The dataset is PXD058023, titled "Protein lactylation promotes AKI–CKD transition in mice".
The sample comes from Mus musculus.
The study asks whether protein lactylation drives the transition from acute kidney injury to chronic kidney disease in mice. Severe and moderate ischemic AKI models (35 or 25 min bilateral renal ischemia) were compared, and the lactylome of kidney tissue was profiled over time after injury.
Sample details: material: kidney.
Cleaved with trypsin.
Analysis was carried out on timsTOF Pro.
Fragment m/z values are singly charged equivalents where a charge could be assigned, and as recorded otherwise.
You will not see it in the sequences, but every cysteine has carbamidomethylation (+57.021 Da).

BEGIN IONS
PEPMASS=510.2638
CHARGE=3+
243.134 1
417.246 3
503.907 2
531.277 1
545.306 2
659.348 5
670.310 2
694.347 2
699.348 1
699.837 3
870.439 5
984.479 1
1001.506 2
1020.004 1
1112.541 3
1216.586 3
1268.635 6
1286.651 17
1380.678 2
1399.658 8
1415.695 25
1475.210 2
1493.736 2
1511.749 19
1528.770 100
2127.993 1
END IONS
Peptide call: LEEHFK(+86.04)NQELR (highly likely, 85%); or anything else (less likely, 15%)
Mods: hydroxyisobutyrylation on K6; Calculated mass: 1527.7682 Da; Error: +0.9 ppm; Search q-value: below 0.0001; Source protein: Importin-5 (Ipo5, Q8BKC5); Location: 801-811; Observed mass: 1527.770 Da
Peak annotations: y3 (417.246), y4 (545.306), y5 (659.348), y9 (1286.651), y10 (1415.695), b2 (243.134), b6 (870.439), b7 (984.479), b8 (1112.541), y9-H2O (1268.635), y10-H2O²⁺ (699.348), y10-NH3²⁺ (699.837), precursor (1528.770)